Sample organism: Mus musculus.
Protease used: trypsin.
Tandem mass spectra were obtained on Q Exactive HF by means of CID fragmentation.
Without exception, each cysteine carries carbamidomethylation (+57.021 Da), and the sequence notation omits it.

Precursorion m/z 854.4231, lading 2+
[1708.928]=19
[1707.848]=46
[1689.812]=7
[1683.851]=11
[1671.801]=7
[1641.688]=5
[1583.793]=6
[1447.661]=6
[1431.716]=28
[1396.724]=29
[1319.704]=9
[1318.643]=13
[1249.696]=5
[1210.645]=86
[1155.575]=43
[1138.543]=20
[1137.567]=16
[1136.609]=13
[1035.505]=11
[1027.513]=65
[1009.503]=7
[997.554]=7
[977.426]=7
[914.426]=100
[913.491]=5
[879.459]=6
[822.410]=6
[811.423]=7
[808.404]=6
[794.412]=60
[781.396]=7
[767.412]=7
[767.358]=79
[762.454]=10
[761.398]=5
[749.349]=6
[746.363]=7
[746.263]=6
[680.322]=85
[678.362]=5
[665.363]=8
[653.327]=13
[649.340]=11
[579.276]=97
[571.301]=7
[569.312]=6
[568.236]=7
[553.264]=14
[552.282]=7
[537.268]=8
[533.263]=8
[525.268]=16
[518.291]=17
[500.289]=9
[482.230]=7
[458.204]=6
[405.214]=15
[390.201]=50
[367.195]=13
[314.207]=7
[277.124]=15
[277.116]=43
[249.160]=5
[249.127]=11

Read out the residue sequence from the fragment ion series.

The precursor appears at m/z 854.4231 with charge 2+; its neutral mass is 1706.832 Da.

y ladder (C-terminus first), start = water + proton (19.018):
y? 367.195: +348.177 = a gap of unknown composition
y? 482.230: +115.035 = D
y? 579.276: +97.046 = P
y? 680.322: +101.046 = T
y? 767.358: +87.036 = S
y? 914.426: +147.068 = F
y? 1027.513: +113.087 = L/I
y? 1155.575: +128.062 = Q
y? 1318.643: +163.068 = Y
y? 1431.716: +113.073 = L/I
The whole peptide (MH+) lies 276.12 above the last y ion, matching a gap that fits E + F (order open)

In the b series, reading runs from the N-terminus and begins at a proton (1.007):
b2 277.116: +276.109 = a gap that fits E + F (order open)
b3 390.201: +113.085 = L/I
b4 553.264: +163.063 = Y
b6 794.412: +241.148 = a gap that fits L/I + Q (order open)

Together the steps give <gap 276.109>LYQLFSTPD<gap 348.177>, with each open stretch written as its mass. L is written for L/I.

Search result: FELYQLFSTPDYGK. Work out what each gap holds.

The gap of 276.109 is FE, calculated 276.111.
The gap of 348.177 is YGK, calculated 348.180.
Calculated mass 1706.819 Da; observed 1706.832 Da.

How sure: 0.99
Fragment assignments: 914.426 y8, 579.276 y5, 680.322 y6, 767.358 y7, 1027.513 y9, 794.412 b6, 390.201 b3, 277.116 b2, 1155.575 y10, 1431.716 y12, 1138.543 y10-NH3, 525.268 a4, 1137.567 y10-H2O, 405.214 int LYQ, 553.264 b4, 1318.643 y11, 367.195 y3, 249.127 a2, 552.282 int YQLF, 482.230 y4, 1009.503 y9-H2O, 749.349 y7-H2O